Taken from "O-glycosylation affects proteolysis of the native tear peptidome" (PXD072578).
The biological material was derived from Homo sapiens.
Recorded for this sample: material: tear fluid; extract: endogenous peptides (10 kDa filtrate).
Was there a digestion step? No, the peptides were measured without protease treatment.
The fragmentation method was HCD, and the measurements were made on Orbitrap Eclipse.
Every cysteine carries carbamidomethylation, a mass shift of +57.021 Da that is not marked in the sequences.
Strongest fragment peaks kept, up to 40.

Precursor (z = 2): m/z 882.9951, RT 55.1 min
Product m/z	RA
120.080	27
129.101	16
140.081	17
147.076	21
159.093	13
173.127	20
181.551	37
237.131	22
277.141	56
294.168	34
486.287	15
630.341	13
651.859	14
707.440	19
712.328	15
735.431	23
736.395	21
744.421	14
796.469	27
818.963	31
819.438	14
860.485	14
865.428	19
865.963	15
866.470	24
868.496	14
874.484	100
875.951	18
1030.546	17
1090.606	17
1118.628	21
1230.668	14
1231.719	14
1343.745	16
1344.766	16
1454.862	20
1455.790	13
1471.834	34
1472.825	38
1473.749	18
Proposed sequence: HRQLSLPRFPSVSLQ
ID confidence: 0.90
Lower-ranked matches: nothing close
Modified residues: none; Formula: C79H129N25O21; Matched intensity: 44%; Bonds covered: 6 of 14; From protein: Proline-rich protein 4 (PRR4, Q16378); Measured neutral mass: 1763.976 Da; Order not fixed by the main ion series: H1-R2, S5-L6, P7-F9, P10-L14
Annotation: 120.080 -> F immonium | 147.076 -> y(1) | 277.141 -> b(2)-NH3 | 294.168 -> b(2) | 486.287 -> b(8)-NH3²⁺ | 630.341 -> y(6) | 651.859 -> b(11)-NH3²⁺ | 735.431 -> b(6) | 744.421 -> b(13)-H2O²⁺ | 874.484 -> p-NH3²⁺ | 1118.628 -> b(9)-NH3 | 1230.668 -> y(11) | 1343.745 -> y(12) | 1471.834 -> y(13)